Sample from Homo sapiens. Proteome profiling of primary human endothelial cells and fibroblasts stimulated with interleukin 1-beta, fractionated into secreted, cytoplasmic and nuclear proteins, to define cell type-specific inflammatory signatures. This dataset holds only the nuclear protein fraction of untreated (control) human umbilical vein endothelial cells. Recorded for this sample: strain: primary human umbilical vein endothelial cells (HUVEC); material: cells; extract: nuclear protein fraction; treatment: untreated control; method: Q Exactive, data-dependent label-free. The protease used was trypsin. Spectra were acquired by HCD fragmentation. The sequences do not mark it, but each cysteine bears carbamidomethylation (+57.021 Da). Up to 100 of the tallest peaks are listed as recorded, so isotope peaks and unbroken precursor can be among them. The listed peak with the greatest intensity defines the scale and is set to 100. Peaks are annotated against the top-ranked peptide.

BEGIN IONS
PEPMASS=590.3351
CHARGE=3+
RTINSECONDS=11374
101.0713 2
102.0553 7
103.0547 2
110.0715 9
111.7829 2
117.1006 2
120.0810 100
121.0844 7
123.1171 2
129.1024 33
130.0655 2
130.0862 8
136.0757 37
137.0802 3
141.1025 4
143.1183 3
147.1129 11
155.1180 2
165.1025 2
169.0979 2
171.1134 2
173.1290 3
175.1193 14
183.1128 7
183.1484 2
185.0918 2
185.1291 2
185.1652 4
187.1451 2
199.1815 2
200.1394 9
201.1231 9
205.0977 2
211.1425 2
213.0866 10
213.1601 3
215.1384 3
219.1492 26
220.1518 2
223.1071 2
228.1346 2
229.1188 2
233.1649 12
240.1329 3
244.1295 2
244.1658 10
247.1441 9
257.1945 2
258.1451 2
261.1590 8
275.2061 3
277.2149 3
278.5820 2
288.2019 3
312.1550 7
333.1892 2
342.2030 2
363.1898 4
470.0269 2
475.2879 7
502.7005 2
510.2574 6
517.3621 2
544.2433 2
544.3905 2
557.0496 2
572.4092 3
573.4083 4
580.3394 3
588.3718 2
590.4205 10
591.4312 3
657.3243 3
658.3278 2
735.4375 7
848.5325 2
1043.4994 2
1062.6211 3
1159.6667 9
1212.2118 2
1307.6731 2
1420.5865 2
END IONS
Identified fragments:
m/z 102.0553: E immonium
m/z 120.0810: F immonium
m/z 121.0844: F immonium isotope
m/z 129.1024: y1-H2O
m/z 130.0862: y1-NH3
m/z 136.0757: Y immonium
m/z 137.0802: Y immonium isotope
m/z 147.1129: y1
m/z 173.1290: LS-CO internal
m/z 183.1128: LS-H2O internal
m/z 185.0918: PD-CO internal
m/z 185.1291: LA internal
m/z 185.1652: VL-CO internal
m/z 201.1231: LS internal
m/z 213.0866: PD internal
m/z 213.1601: VL internal
m/z 219.1492: a2
m/z 220.1518: a2 isotope
m/z 233.1649: IF-CO internal
m/z 240.1329: EK-H2O internal
m/z 247.1441: b2
m/z 258.1451: EK internal
m/z 261.1590: IF internal
m/z 275.2061: y2
m/z 312.1550: PDV internal
m/z 475.2879: y4
m/z 580.3394: y10^2
m/z 588.3718: y5
m/z 735.4375: y6
m/z 1062.6211: y9
m/z 1159.6667: y10
Peptide matches:
1. FVLSYPDVIFLAEKK	firm
Molecular formula: C87H133N17O22
Calculated monoisotopic mass: 1767.9811 Da
Cleavages seen: 8 of 14
Protein: Transcription termination factor 1, mitochondrial (MTERF1, Q99551)
Taxon: Homo sapiens
Neutral mass: 1767.983 Da
Order taken from the database: F1-V2, L3-Y5, D7-I9, A12-E13